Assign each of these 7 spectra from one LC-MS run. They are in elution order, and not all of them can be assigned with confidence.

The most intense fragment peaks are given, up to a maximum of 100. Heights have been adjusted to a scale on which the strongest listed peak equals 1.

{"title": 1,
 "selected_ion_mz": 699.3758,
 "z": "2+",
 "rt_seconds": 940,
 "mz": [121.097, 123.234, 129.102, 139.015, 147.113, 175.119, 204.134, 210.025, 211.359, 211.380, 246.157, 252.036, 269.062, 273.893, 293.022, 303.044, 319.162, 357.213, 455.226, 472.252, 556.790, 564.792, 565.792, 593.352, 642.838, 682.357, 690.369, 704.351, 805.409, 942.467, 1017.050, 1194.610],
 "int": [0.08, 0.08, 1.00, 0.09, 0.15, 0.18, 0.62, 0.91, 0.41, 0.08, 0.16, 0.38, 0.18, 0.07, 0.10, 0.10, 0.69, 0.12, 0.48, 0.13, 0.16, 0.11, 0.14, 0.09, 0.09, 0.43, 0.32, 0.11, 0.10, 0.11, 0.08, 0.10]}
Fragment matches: 147.113 = y1 +K; 204.134 = y2 +G; 319.162 = y3 +N[+0.9840]; 704.351 = y7; 805.409 = y8 +T; 942.467 = y9 +H; 642.838 = y12++ +KDV; 357.213 = b3 +LKD; 1194.610 = b11; 129.102 = y1-H2O; 690.369 = p-H2O++
Candidates:
- LKDVHTGNTLN[+0.9840]GK (confidence 99%)
Modified residues: deamidation on N11 | Elemental formula: C59H100N18O21 | Explained intensity: 43% | Neutral mass: 1396.737 Da

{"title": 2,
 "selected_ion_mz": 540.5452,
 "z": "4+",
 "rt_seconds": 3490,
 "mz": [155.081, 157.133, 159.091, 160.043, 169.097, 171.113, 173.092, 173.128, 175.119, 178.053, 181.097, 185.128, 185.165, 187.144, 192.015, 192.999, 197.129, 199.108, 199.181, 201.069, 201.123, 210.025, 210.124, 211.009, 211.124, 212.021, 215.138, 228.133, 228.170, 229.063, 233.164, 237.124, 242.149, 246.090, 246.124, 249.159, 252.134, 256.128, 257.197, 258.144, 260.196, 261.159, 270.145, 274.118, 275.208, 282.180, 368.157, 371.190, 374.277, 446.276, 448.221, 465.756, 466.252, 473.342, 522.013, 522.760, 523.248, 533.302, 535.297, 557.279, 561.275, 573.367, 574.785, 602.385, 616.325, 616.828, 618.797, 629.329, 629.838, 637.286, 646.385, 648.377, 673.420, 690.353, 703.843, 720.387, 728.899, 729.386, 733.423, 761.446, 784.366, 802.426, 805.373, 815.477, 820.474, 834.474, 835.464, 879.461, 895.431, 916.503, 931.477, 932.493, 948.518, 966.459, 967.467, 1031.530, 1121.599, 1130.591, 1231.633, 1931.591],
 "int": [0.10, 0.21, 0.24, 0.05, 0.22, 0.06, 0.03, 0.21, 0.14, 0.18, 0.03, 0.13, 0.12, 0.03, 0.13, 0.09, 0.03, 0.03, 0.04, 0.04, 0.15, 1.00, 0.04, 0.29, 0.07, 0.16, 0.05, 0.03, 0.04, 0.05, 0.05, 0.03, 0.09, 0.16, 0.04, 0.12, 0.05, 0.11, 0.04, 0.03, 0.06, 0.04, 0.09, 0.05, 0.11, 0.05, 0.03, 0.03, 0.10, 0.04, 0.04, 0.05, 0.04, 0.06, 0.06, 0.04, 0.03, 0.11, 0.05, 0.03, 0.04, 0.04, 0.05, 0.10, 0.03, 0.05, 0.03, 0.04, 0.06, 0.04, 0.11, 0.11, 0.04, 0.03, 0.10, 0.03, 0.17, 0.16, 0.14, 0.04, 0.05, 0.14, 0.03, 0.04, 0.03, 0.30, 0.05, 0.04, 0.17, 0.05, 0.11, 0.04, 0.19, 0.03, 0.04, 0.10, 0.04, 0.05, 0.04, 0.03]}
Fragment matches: 275.208 = y2 +KK; 374.277 = y3 +V; 473.342 = y4 +V; 602.385 = y5 +E; 673.420 = y6 +A; 446.276 = y8++ +AF; 1121.599 = y10 +TE; 629.838 = y11++ +H; 728.899 = y13++ +PT; 802.426 = y14++ +F; 535.297 = y14+++; 173.092 = b2 +AT; 371.190 = b4 +TP; 257.197 = y2-H2O; 720.387 = y13-NH3++; 155.081 = b2-H2O; 256.128 = b3-H2O
Candidates:
- ATTPAIFPTHTEAFAEVVKK isolated at M+1 (confidence 90%)
Modified residues: none | Elemental formula: C100H156N24O29 | Explained intensity: 14% | Neutral mass: 2158.152 Da (M+1 peak)

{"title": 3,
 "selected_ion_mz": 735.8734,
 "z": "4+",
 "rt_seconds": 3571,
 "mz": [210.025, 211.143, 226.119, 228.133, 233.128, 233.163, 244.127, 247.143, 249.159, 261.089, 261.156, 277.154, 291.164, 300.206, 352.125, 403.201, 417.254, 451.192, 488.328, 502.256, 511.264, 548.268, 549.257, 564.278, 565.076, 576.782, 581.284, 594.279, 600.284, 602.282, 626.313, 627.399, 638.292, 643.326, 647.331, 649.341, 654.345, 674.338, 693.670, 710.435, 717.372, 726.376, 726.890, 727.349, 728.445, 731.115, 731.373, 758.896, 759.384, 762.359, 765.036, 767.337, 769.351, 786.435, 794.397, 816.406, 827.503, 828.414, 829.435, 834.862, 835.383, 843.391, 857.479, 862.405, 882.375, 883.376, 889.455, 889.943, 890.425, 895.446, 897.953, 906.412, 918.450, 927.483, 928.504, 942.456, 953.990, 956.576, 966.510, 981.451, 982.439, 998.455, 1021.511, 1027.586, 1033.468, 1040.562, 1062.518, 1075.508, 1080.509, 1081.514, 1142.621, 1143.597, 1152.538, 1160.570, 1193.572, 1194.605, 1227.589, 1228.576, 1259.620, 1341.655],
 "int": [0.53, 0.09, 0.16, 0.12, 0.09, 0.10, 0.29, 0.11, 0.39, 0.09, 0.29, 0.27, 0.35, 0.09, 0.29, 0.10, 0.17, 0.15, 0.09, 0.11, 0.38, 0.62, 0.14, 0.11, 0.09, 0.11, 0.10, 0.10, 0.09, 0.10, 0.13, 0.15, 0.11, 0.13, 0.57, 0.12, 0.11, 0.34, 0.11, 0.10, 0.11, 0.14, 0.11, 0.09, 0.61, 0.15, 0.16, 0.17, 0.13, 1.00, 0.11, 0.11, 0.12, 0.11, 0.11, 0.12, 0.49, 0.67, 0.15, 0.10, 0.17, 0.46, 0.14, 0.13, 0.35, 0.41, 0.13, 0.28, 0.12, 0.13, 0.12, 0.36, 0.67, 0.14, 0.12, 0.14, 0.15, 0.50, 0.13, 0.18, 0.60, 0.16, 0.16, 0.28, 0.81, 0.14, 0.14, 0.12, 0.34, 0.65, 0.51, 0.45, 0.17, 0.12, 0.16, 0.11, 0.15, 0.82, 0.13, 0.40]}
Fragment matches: 291.164 = y3 +GSK; 548.268 = y6 +GAE; 647.331 = y7 +V; 762.359 = y8 +D; 918.450 = y10 +GV; 1033.468 = y11 +D; 581.284 = y12++ +K; 769.351 = y15++ +DNF; 834.862 = y16++ +M; 261.156 = b2 +FL; 417.254 = b3 +R; 627.399 = b5 +PI; 728.445 = b6 +T; 827.503 = b7 +V; 1027.586 = b9 +EA; 1142.621 = b10 +D; 758.896 = b13++ +KMD; 889.455 = b15++ +NF; 674.338 = b17+++ +KD; 726.376 = b19+++ +GV; 890.425 = y17-NH3++; 710.435 = b6-H2O; 233.163 = a2; 731.115 = p-NH3++++; 228.133 = int. VGA
Candidates:
- FLRPITVEADKMDNFKDGVDVGAEGSK isolated at M+2 (confidence 80%)
- FLRPITVEADKMDN[+0.9840]FKDGVDVGAEGSK isolated at M+1 (confidence 20%)
Neutral mass: 2939.464 Da (M+2 peak)

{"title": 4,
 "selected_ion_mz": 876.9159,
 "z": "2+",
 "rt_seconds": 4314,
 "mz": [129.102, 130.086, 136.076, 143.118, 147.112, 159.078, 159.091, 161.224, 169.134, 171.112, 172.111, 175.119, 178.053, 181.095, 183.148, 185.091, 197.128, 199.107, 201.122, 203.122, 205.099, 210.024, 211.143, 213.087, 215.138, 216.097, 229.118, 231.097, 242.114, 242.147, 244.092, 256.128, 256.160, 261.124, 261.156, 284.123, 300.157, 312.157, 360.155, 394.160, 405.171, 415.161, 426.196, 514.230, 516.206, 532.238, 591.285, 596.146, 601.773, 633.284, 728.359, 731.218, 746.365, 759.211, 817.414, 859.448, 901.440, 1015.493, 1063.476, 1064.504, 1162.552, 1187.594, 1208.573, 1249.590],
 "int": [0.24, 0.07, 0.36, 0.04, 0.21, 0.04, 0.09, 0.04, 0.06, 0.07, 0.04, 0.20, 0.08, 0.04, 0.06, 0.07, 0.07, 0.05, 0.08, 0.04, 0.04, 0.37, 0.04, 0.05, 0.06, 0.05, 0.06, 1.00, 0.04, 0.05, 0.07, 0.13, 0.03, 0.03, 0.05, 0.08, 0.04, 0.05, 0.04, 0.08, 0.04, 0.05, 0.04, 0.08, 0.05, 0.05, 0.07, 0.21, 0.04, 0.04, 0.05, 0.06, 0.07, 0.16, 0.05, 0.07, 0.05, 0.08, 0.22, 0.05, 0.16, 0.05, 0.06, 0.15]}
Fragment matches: 147.112 = y1 +K; 261.156 = y2 +N; 532.238 = y11++; 244.092 = b3 +N[+0.9840]GA; 591.285 = b6 +FSL; 1063.476 = b12; 1162.552 = b13 +V; 129.102 = y1-H2O; 130.086 = y1-NH3; 746.365 = y15-H2O++; 216.097 = a3
Candidates:
- N[+0.9840]GAFSLVGGGDSVAC[+57.0215]VNK (confidence 65%)
Neutral mass: 1751.817 Da

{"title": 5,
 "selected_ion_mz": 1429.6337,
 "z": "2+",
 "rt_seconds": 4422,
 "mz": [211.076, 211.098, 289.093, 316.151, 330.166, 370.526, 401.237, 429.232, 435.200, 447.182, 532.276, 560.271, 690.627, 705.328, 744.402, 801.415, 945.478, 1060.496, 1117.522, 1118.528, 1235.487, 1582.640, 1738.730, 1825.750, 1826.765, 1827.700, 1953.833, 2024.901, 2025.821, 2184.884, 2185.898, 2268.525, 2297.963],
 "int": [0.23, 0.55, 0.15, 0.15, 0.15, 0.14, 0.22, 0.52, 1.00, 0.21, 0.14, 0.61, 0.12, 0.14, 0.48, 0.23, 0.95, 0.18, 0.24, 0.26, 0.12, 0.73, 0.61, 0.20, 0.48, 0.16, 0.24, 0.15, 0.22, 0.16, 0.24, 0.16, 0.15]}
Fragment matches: 435.200 = y3 +C[+57.0215]QK; 744.402 = y6 +PLV; 801.415 = y7 +G; 945.478 = y9 +SG; 1060.496 = y10 +D; 1117.522 = y11 +G; 1582.640 = y15; 1738.730 = y17 +GV; 1825.750 = y18 +S; 1953.833 = y20 +GA; 2024.901 = y21 +A; 2184.884 = y22 +C[+57.0215]; 2297.963 = y23 +I; 330.166 = b3 +ITD; 429.232 = b4 +V; 560.271 = b5 +M; 401.237 = a4; 532.276 = a5; 289.093 = int. C[+57.0215]Q; 316.151 = int. TDV; 1118.528 = y11 13C; 1826.765 = y18 13C; 2185.898 = y22 13C
Candidates:
- ITDVMIC[+57.0215]AGASGVSSC[+57.0215]MGDSGGPLVC[+57.0215]QK isolated at M+1 (confidence 99%)
Modified residues: carbamidomethylation on C7, carbamidomethylation on C16 and carbamidomethylation on C26 | Elemental formula: C114H193N33O42S5 | Explained intensity: 80% | Neutral mass: 2857.253 Da (M+1 peak)

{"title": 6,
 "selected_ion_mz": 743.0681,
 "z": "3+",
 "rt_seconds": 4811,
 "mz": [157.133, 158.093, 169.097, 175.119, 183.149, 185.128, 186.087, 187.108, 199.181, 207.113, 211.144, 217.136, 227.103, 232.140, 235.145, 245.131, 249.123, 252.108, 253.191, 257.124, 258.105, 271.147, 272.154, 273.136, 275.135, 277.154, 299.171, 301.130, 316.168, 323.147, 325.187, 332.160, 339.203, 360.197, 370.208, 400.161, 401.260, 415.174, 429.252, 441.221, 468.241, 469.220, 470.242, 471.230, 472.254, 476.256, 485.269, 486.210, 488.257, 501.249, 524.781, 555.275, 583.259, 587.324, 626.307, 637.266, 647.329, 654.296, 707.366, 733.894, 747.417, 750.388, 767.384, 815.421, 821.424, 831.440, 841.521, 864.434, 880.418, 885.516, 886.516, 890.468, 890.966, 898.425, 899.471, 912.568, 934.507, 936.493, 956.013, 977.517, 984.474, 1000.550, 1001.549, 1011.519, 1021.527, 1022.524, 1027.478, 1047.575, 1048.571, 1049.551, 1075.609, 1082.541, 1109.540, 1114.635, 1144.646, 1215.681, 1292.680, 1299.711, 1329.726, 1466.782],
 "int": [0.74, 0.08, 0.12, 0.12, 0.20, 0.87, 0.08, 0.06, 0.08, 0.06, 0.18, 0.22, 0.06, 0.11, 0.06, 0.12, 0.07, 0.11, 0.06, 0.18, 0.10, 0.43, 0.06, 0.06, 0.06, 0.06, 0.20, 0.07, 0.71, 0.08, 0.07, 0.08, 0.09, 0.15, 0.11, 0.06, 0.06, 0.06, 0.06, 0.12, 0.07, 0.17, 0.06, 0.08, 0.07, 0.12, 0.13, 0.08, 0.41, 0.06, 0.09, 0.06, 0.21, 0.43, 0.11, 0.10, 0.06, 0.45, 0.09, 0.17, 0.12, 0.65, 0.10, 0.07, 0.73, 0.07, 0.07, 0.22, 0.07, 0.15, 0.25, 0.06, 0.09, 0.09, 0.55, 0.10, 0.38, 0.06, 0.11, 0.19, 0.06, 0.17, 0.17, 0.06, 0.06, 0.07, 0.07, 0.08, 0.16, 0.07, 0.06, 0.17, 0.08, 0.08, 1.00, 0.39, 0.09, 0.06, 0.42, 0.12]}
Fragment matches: 175.119 = y1 +R; 767.384 = y6; 864.434 = y7 +P; 185.128 = b2 +LA; 339.203 = b4 +PG; 158.093 = y1-NH3; 1114.635 = b11-H2O; 157.133 = a2
Candidates:
- LAPGVDPNRLVVEPYANPFR isolated at M+3 (confidence 35%)
- LAPGVDPN[+0.9840]RLVVEPYANPFR isolated at M+2 (confidence 5%)
Neutral mass: 2226.182 Da (M+3 peak)

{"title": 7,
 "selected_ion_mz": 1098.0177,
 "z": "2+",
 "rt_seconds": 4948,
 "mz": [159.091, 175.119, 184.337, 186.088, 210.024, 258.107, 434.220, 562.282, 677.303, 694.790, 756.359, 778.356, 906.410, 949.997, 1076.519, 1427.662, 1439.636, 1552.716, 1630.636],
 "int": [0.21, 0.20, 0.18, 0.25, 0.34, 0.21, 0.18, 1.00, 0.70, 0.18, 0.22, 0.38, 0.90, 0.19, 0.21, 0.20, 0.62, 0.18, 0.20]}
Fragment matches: 434.220 = y4; 562.282 = y6 +GA; 677.303 = y7 +N[+0.9840]; 778.356 = y8 +T; 906.410 = y10 +GA; 1076.519 = y12 +AV; 1439.636 = y15 +DTF; 1552.716 = y16 +L; 756.359 = b7; 258.107 = int. QE; 159.091 = immonium W
Candidates:
- AAGQEWLDTFAVGATN[+0.9840]GAATDK (confidence 90%)
Modified residues: deamidation on N16 | Elemental formula: C95H143N25O35 | Explained intensity: 74% | Neutral mass: 2194.021 Da

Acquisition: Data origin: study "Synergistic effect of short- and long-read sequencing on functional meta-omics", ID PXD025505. The study compares short-read, long-read and hybrid metagenomic assemblies for gene and protein prediction. For one human fecal sample from a healthy volunteer, metatranscriptomic and metaproteomic data were used to check the metagenome-based protein predictions. The single metaproteomic run is searched against the predicted protein databases. Proteins co-extracted from frozen feces (Qiagen AllPrep, APP buffer precipitation); 1 µg run into one SDS gel band, in-gel reduction, alkylation and trypsin digestion; nanoLC-MS/MS with a 120 min gradient on a Q Exactive HF, data-dependent top-10. Conditions of this sample: organism: human gut metagenome; material: feces; clinical group: healthy; extract: protein fraction from sequential DNA/RNA/protein extraction, in-gel tryptic digest. Proteins were proteolysed with trypsin. MS used: Q Exactive HF.